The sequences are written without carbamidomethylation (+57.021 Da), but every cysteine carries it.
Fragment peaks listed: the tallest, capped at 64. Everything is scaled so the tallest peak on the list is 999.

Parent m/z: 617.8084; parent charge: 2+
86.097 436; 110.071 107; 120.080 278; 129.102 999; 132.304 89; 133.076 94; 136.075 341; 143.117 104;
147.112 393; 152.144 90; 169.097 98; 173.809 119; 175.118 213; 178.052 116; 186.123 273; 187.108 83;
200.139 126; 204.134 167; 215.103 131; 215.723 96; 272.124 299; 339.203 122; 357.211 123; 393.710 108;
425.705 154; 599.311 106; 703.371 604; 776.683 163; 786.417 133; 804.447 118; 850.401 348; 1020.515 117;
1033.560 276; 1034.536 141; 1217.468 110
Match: VDGLM[+15.9949]ANLNSGK (confidence 0.99)
Matched intensity: 57%; From protein: Phospholipid/cholesterol/gamma-HCH transport system substrate-binding protein (SAMN05444388_10254, A0A1M5IDS1); Location: 247-258; Observed mass: 1233.602 Da
Explained peaks:
- 147.112: y1
- 204.134: y2
- 703.371: y7
- 850.401: y8
- 425.705: y8++
- 1020.515: y10
- 215.103: b2
- 272.124: b3
- 129.102: y1-H2O
- 186.123: y2-H2O
- 393.710: y8-CH4SO++
- 187.108: a2
- 86.097: imm. L/I

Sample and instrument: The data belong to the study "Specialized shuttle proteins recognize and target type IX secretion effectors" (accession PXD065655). The analysed material came from Flavobacterium johnsoniae. Digested with trypsin. Recorded on Q Exactive Plus. Fragments with a clear isotope pattern were recalculated as singly charged ions.